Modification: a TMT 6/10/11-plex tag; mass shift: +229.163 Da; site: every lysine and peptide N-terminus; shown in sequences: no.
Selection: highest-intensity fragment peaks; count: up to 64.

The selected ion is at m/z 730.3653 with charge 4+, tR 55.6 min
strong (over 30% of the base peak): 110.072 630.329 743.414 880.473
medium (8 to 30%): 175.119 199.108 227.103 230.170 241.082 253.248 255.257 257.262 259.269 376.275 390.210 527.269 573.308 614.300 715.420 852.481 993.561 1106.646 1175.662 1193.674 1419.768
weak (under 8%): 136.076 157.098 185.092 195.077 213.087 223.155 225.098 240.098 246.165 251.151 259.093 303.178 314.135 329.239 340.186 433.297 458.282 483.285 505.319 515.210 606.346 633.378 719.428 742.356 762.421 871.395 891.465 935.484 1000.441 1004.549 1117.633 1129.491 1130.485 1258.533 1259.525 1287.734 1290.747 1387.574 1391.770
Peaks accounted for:
110.072  immonium H
157.098  internal SP-CO
175.119  y1
185.092  internal SP
199.108  internal PE-CO
223.155  internal LH-CO
225.098  internal SH
227.103  internal PE
230.170  cleaved tag
241.082  internal EE-H2O
251.151  internal LH
259.093  internal EE
303.178  y2
314.135  internal SPE
329.239  b1
340.186  internal PEL
390.210  y3
458.282  b2
527.269  y4
573.308  b3
614.300  y5
630.329  b4
715.420  a5
742.356  y6
743.414  b5
852.481  a6
871.395  y7
880.473  b6
993.561  b7
1000.441  y8
1106.646  b8
1129.491  y9
1175.662  b9-H2O
1193.674  b9
1258.533  y10
1391.770  a11
1419.768  b11
Candidate: VEDGLHIISPELQEEEEQSHSQR (confident, 99%)
Formula: C120[13C]4H197N34[15N]O46 | Monoisotopic mass: 2917.4256 Da | Mass error: +2.2 ppm | Backbone bonds with an ion: 20 of 22 | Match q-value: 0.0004 | Precursor neutral mass: 2917.432 Da | Order taken from the database: P10-E11, L12-Q13

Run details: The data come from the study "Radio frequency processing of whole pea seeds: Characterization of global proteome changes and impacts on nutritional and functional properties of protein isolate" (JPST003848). The sample is from Lathyrus oleraceus subsp. oleraceus. Recorded for this sample: material: seed protein isolate. Protease for the digest: trypsin. Mass spectrometer used: Q Exactive.